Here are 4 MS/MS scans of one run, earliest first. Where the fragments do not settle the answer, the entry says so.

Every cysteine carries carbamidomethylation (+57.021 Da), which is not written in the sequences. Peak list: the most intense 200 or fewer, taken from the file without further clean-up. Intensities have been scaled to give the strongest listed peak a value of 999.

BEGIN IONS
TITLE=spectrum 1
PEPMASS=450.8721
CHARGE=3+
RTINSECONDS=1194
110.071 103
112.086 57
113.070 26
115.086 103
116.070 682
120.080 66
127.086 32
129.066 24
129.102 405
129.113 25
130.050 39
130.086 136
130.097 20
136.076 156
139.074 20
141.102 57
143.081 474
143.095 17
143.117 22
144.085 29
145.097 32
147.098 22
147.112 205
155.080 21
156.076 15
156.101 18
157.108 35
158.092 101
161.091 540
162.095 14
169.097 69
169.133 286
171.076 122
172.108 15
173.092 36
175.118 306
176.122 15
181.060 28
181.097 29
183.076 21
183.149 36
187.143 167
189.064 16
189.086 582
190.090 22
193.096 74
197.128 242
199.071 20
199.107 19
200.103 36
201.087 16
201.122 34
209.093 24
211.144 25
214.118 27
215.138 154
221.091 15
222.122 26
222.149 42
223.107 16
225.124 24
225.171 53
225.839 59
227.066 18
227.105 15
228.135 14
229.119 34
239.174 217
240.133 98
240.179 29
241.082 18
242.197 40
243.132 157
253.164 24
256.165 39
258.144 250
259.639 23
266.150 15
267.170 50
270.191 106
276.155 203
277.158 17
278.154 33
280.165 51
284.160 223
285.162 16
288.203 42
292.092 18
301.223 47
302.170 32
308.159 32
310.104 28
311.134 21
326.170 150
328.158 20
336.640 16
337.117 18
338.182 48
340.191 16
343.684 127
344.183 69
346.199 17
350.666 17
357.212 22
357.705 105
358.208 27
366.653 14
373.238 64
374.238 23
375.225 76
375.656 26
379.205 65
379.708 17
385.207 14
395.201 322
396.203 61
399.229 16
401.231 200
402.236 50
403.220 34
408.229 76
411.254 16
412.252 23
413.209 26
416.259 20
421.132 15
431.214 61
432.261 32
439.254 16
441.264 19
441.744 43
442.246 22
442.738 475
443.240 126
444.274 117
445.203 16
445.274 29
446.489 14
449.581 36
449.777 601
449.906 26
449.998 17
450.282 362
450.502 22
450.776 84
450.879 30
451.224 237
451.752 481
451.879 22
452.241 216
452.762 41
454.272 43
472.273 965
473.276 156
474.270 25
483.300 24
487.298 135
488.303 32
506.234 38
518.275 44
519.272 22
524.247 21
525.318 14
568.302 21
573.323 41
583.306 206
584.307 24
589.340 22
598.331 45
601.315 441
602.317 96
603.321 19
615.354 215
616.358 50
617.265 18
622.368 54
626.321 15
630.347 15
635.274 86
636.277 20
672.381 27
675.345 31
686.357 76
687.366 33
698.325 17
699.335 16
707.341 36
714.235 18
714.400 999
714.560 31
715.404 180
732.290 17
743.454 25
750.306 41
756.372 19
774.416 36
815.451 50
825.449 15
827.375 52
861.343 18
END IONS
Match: RLMAED[Dehydrated]EEGYR
Probability correct: 0.50
Also possible: RLMAEDE[Dehydrated]EGYR - 0.35; RLMAEDEE[Dehydrated]GYR - 0.05
The fragments leave the site open.
Marked peaks, taking the likeliest candidate: 112.09 = imm R-NH3, 127.09 = b2-NH3²⁺, 129.11 = a1, 136.08 = imm Y, 157.11 = y1-H2O, 158.09 = y1-NH3, 175.12 = y1, 176.12 = y1+i, 201.12 = b3²⁺, 242.20 = a2, 253.16 = b2-NH3, 270.19 = b2, 338.18 = y2, 366.65 = y6-H2O²⁺, 373.24 = a3, 374.24 = a3+i, 375.66 = y6²⁺, 395.20 = y3, 396.20 = y3+i, 401.23 = b3, 402.24 = b3+i, 444.27 = a4, 445.20 = prec-NH3³⁺, 445.27 = a4+i, 472.27 = b4, 473.28 = b4+i, 506.23 = y4-H2O, 524.25 = y4, 583.31 = b5-H2O, 584.31 = b5-H2O+i, 601.32 = b5, 602.32 = b5+i, 603.32 = b5+2i, 635.27 = y5-H2O, 636.28 = y5-H2O+i, 698.33 = b6, 732.29 = y6-H2O, 750.31 = y6, 827.38 = b7, 861.34 = y7-H2O

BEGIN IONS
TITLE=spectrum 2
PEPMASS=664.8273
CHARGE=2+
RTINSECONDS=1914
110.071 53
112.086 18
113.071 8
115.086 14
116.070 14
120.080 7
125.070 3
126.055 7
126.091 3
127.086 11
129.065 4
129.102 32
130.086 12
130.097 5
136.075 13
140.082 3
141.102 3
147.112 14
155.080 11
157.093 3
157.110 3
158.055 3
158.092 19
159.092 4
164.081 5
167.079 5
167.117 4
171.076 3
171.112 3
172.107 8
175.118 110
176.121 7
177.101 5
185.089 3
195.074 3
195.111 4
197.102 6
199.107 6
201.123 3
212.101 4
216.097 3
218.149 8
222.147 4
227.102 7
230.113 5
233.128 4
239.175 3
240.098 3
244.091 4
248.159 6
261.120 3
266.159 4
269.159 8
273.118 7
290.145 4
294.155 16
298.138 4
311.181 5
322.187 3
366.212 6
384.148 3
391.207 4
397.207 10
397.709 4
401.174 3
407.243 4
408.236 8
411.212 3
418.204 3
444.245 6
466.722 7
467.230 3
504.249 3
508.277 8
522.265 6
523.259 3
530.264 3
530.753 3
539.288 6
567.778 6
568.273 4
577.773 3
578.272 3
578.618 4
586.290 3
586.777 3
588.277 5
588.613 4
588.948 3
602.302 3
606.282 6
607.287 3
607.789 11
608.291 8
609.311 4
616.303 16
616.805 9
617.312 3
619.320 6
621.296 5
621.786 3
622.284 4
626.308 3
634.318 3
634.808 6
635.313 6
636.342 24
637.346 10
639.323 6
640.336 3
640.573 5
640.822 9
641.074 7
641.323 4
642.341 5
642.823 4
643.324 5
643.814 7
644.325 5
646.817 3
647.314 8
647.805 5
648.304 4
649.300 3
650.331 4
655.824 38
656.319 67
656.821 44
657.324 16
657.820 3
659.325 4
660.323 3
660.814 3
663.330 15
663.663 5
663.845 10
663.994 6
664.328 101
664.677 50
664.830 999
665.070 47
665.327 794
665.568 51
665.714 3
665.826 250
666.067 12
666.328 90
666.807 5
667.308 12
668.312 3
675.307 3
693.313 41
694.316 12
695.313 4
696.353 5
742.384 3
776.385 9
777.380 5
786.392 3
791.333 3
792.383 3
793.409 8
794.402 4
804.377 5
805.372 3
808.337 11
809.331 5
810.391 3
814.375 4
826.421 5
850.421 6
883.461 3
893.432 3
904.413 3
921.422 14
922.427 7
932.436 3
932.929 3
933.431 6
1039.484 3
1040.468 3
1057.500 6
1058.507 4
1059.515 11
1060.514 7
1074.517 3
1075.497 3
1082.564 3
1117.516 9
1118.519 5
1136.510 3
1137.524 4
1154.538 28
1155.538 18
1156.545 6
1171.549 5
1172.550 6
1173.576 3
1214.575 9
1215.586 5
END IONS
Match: PPGRLDSSTQDR
Probability correct: 0.99
Precursor mass error: -6.0 ppm
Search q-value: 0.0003
Marked peaks: 112.09 = imm R-NH3, 127.09 = internal-PG-CO, 155.08 = internal-PG, 158.09 = y1-NH3, 167.12 = a2, 175.12 = y1, 176.12 = y1+i, 177.10 = b2-H2O, 195.11 = b2, 212.10 = internal-TQ-H2O, 216.10 = internal-QD-CO, 230.11 = internal-TQ, 244.09 = internal-QD, 273.12 = y2-NH3, 290.15 = y2, 311.18 = internal-PGR, 391.21 = b4-NH3, 401.17 = y3-NH3, 408.24 = b4, 418.20 = y3, 530.26 = y9-H2O²⁺, 530.75 = y9-NH3²⁺, 539.29 = internal-PGRLD, 567.78 = y10²⁺, 577.77 = b11²⁺, 578.27 = b11²⁺+i, 588.28 = y5-H2O, 606.28 = y5, 607.29 = y5+i, 607.79 = y11-NH3²⁺, 608.29 = y11-NH3²⁺+i, 616.30 = y11²⁺, 616.81 = y11²⁺+i, 617.31 = y11²⁺+2i, 619.32 = b6-NH3, 636.34 = b6, 637.35 = b6+i, 655.82 = prec-H2O²⁺, 656.32 = prec-NH3²⁺, 656.82 = prec-NH3²⁺+i, 657.32 = prec-NH3²⁺+2i, 657.82 = prec-NH3²⁺+3i, 664.83 = prec²⁺, 665.33 = prec²⁺+i, 665.83 = prec²⁺+2i, 666.33 = prec²⁺+3i, 675.31 = y6-H2O, 693.31 = y6, 694.32 = y6+i, 695.31 = y6+2i, 808.34 = y7, 893.43 = b9-H2O, 921.42 = y8, 922.43 = y8+i, 1059.52 = y9-H2O, 1060.51 = y9-H2O+i, 1117.52 = y10-NH3, 1118.52 = y10-NH3+i, 1137.52 = b11-NH3, 1154.54 = b11, 1155.54 = b11+i, 1156.55 = b11+2i, 1214.58 = y11-NH3, 1215.59 = y11-NH3+i

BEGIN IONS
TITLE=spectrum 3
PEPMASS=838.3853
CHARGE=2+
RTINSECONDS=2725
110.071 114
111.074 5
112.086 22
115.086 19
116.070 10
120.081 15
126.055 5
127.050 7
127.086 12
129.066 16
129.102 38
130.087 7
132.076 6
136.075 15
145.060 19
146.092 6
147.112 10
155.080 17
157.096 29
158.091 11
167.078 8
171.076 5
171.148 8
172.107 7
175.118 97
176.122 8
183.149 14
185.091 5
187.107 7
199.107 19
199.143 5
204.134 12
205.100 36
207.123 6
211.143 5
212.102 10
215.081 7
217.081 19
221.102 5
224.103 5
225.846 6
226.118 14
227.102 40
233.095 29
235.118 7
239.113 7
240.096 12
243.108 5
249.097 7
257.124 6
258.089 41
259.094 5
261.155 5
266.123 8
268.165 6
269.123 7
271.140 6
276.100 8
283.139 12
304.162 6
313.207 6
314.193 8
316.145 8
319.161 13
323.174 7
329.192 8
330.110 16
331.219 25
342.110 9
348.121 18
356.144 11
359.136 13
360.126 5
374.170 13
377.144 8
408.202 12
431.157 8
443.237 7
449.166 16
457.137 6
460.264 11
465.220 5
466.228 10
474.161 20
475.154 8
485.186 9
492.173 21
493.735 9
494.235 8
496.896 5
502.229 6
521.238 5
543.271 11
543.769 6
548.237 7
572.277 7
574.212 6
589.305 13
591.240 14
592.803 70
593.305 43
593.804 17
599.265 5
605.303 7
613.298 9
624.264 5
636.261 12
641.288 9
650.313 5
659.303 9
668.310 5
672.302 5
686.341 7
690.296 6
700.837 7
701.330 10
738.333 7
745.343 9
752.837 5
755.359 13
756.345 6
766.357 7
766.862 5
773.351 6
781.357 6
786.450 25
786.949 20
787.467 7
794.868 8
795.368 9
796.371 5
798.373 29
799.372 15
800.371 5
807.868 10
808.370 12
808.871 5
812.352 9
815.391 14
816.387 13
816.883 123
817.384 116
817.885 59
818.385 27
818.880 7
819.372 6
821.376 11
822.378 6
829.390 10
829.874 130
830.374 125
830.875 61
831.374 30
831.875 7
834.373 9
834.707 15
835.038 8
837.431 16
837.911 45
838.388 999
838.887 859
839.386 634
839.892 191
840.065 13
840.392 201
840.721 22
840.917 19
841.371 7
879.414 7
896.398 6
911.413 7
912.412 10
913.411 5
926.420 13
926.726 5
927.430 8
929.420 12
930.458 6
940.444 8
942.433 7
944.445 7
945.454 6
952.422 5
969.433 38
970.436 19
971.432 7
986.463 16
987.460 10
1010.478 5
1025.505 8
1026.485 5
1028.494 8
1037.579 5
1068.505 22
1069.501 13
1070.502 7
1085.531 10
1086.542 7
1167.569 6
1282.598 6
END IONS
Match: [Carbamyl]-TMTDVVGNPEEERR
Probability correct: 0.90
Precursor mass error: -4.2 ppm
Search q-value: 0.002
Marked peaks: 112.09 = imm R-NH3, 145.06 = b1, 158.09 = y1-NH3, 175.12 = y1, 176.12 = y1+i, 258.09 = b2-H2O, 259.09 = b2-H2O+i, 269.12 = internal-GNP, 271.14 = internal-VGN, 276.10 = b2, 313.21 = y2-H2O, 314.19 = y2-NH3, 330.11 = internal-MTD-H2O, 331.22 = y2, 348.12 = internal-MTD, 356.14 = internal-PEE, 359.14 = b3-H2O, 377.14 = b3, 443.24 = y3-NH3, 460.26 = y3, 465.22 = y7²⁺, 474.16 = b4-H2O, 485.19 = internal-PEEE, 492.17 = b4, 493.74 = y8²⁺, 494.24 = y8²⁺+i, 543.27 = y9²⁺, 543.77 = y9²⁺+i, 572.28 = y4-NH3, 589.31 = y4, 591.24 = b5, 592.80 = y10²⁺, 593.31 = y10²⁺+i, 593.80 = y10²⁺+2i, 641.29 = internal-PEEER, 650.31 = y11²⁺, 672.30 = b6-H2O, 700.84 = y12²⁺, 766.36 = y13²⁺, 766.86 = y13²⁺+i, 798.37 = y6-NH3, 799.37 = y6-NH3+i, 800.37 = y6-NH3+2i, 815.39 = y6, 829.39 = prec-H2O²⁺, 829.87 = prec-NH3²⁺, 830.37 = prec-NH3²⁺+i, 830.88 = prec-NH3²⁺+2i, 831.37 = prec-NH3²⁺+3i, 838.39 = prec²⁺, 838.89 = prec²⁺+i, 839.39 = prec²⁺+2i, 839.89 = prec²⁺+3i, 912.41 = y7-NH3, 913.41 = y7-NH3+i, 969.43 = y8-NH3, 970.44 = y8-NH3+i, 971.43 = y8-NH3+2i, 986.46 = y8, 987.46 = y8+i, 1068.51 = y9-NH3, 1069.50 = y9-NH3+i, 1070.50 = y9-NH3+2i, 1085.53 = y9, 1086.54 = y9+i, 1167.57 = y10-NH3, 1282.60 = y11-NH3

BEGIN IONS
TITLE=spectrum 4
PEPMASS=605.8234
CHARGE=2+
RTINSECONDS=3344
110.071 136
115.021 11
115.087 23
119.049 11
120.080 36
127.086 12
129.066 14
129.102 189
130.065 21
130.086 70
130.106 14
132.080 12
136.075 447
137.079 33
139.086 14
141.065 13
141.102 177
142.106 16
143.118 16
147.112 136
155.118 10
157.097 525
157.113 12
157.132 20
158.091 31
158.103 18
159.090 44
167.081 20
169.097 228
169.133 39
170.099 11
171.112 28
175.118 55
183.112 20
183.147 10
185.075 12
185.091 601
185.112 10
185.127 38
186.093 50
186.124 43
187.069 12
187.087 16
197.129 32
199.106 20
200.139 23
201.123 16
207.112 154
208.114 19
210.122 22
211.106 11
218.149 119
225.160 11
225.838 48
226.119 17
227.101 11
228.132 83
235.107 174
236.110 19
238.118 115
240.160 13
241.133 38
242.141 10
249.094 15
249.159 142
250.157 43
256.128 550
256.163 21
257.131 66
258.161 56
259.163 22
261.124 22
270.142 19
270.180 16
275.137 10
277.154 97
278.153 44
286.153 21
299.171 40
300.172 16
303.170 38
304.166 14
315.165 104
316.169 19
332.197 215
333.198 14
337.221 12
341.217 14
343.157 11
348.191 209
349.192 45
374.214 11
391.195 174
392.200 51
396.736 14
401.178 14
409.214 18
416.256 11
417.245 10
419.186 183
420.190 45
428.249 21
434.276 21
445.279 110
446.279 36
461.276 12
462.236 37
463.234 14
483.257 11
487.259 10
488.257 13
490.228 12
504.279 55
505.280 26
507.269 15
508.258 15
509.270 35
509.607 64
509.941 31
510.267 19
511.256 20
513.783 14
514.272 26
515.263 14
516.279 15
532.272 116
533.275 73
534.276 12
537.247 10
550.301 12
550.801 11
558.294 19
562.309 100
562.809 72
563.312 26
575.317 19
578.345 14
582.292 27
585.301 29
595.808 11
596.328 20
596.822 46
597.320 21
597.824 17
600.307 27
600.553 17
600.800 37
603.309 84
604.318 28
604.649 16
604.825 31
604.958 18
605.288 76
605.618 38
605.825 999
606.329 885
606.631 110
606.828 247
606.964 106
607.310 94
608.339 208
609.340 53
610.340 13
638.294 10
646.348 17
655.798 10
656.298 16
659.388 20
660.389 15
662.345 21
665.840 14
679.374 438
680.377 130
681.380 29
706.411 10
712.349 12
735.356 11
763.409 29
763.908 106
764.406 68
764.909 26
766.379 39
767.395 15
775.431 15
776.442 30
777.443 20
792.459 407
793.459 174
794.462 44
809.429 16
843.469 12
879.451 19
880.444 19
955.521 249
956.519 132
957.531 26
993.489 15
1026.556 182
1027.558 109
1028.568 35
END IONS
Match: SPAYLAYINAK
Probability correct: 0.99
Precursor mass error: -5.9 ppm
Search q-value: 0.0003
Marked peaks: 129.10 = y1-H2O, 130.09 = y1-NH3, 130.11 = y1-H2O+i, 136.08 = imm Y, 137.08 = imm Y+i, 141.10 = internal-PA-CO, 142.11 = internal-PA-CO+i, 147.11 = y1, 157.10 = a2, 157.13 = internal-LA-CO, 167.08 = b2-H2O, 169.10 = internal-PA, 170.10 = internal-PA+i, 185.09 = b2, 185.13 = internal-LA, 186.09 = b2+i, 200.14 = y2-H2O, 201.12 = y2-NH3, 207.11 = internal-AY-CO, 208.11 = internal-AY-CO+i, 218.15 = y2, 228.13 = a3, 235.11 = internal-AY, 236.11 = internal-AY+i, 238.12 = b3-H2O, 249.16 = internal-YL-CO, 256.13 = b3, 257.13 = b3+i, 277.15 = internal-YL, 299.17 = internal-INA, 300.17 = internal-INA+i, 315.17 = y3-NH3, 316.17 = y3-NH3+i, 348.19 = internal-AYL, 349.19 = internal-AYL+i, 391.20 = a4, 392.20 = a4+i, 396.74 = y7²⁺, 401.18 = b4-H2O, 419.19 = b4, 420.19 = b4+i, 428.25 = y4-NH3, 445.28 = y4, 446.28 = y4+i, 461.28 = internal-LAYI, 462.24 = internal-AYIN, 504.28 = a5, 505.28 = a5+i, 511.26 = internal-YLAY, 513.78 = y9²⁺, 516.28 = internal-PAYLA, 532.27 = b5, 533.28 = b5+i, 534.28 = b5+2i, 562.31 = y10²⁺, 562.81 = y10²⁺+i, 563.31 = y10²⁺+2i, 575.32 = a6, 585.30 = b6-H2O, 596.82 = prec-H2O²⁺, 597.32 = prec-H2O²⁺+i, 597.82 = prec-H2O²⁺+2i, 603.31 = b6, 604.32 = b6+i, 605.83 = prec²⁺, 606.33 = prec²⁺+i, 606.83 = prec²⁺+2i, 608.34 = y5, 609.34 = y5+i, 610.34 = y5+2i, 662.35 = y6-NH3, 679.37 = y6, 680.38 = y6+i, 681.38 = y6+2i, 766.38 = b7, 775.43 = y7-NH3, 792.46 = y7, 793.46 = y7+i, 794.46 = y7+2i, 879.45 = b8, 955.52 = y8, 956.52 = y8+i, 1026.56 = y9, 1027.56 = y9+i, 1028.57 = y9+2i

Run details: The sample material stems from Homo sapiens. Sample details: strain: Expi293F; material: purified recombinant PBAF complex bound to acetylated nucleosome; treatment: DSS cross-linking with ADP-BeF3. Proteins were cut into peptides with trypsin. Run on Q Exactive, fragmented with HCD.